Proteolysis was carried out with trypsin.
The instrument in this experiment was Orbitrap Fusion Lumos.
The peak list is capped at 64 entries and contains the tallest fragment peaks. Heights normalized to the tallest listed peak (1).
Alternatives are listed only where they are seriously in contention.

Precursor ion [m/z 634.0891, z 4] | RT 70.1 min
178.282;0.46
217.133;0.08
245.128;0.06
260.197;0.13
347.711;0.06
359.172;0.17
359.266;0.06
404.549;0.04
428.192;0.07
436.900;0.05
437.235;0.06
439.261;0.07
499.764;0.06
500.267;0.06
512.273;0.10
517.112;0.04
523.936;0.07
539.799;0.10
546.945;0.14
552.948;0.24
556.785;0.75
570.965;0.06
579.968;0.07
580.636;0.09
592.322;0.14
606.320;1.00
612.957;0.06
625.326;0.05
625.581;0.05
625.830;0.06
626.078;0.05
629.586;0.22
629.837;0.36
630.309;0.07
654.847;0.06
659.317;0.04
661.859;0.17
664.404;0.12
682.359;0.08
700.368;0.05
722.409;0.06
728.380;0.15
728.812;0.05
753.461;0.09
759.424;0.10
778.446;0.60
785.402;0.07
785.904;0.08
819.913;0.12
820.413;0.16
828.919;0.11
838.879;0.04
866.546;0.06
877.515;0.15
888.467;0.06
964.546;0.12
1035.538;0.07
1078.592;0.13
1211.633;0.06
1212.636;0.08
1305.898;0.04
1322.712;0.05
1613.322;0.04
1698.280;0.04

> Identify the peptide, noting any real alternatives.
RAFHPIFENVPFNSVNSFAVLK
Estimated probability: 99%

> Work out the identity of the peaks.
mz,ion
606.32,b10(2+)
556.79,b9(2+)
778.45,y7
629.84,prec-NH3(4+)
552.95,b14(3+)
629.59,prec-H2O(4+)
661.86,y12(2+)
359.17,internal PFN
820.41,b14-H2O(2+) 13C
877.52,y8
728.38,b12(2+)
260.20,y2
1078.59,y10
964.55,y9
664.40,y6
819.91,b14-H2O(2+)
828.92,b14(2+)
512.27,b4
539.80,y10(2+)
785.90,b13(2+) 13C
1212.64,b10 13C
217.13,internal PF-CO
523.94,b13(3+)
785.40,b13(2+)
439.26,y8(2+)
245.13,internal PF
500.27,b8(2+) 13C
1211.63,b10
499.76,b8(2+)
359.27,y3
654.85,b11(2+)
722.41,b6
437.24,b11(3+) 13C
436.90,b11(3+)
700.37,internal PIFENV
1322.71,y12
659.32,internal PFNSVN
404.55,b10(3+)

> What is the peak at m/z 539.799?
m/z 539.799: y10(2+), the last 10 residues (NSVNSFAVLK), charge 2+.

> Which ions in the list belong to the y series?
y2, y3, y6, y7, y8, y9, y10 and y12.

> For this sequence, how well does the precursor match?
The deviation from the calculated m/z of 634.0892 is -0.2 ppm.

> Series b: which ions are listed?
b4, b6, b8, b9, b10, b11, b12, b13 and b14.